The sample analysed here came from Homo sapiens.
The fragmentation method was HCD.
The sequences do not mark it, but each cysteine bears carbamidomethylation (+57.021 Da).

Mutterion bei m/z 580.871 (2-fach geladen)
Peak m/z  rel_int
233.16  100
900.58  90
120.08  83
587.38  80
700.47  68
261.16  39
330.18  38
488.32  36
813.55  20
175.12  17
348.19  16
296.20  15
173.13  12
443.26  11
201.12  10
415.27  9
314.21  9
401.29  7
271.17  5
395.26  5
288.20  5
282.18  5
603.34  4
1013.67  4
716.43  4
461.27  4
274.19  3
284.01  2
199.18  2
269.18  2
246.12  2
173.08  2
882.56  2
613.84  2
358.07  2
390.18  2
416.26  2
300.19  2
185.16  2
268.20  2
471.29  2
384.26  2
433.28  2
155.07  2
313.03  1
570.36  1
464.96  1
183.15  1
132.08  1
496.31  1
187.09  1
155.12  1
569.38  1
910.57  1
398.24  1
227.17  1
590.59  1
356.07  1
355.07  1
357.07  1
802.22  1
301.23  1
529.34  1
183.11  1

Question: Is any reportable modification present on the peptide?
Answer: Nope.

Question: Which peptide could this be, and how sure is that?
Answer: FLSLIVSILR
Conf.: firm
Close rivals: nothing close

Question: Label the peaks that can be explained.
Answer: a2 (233.16) | y8 (900.58) | F immonium (120.08) | y5 (587.38) | y6 (700.47) | b2 (261.16) | b3-H2O (330.18) | y4 (488.32) | y7 (813.55) | y1 (175.12) | b3 (348.19) | internal-LSL-H2O (296.20) | internal-LS-CO (173.13) | b4-H2O (443.26) | internal-LS (201.12) | internal-LSL (314.21) | y3 (401.29) | y2-NH3 (271.17) | y2 (288.20) | internal-IVS-H2O (282.18) | y9 (1013.67) | b4 (461.27) | internal-LI-CO (199.18) | internal-IVS (300.19) | y4-NH3 (471.29) | y3-NH3 (384.26) | a4 (433.28) | y5-NH3 (570.36) | y5-H2O (569.38) | internal-LI (227.17) | internal-LS-H2O (183.11)

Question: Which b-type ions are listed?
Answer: b2, b3 and b4.

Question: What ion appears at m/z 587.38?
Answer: m/z 587.38 is due to y5, that is, the last 5 residues (VSILR), charge 1+.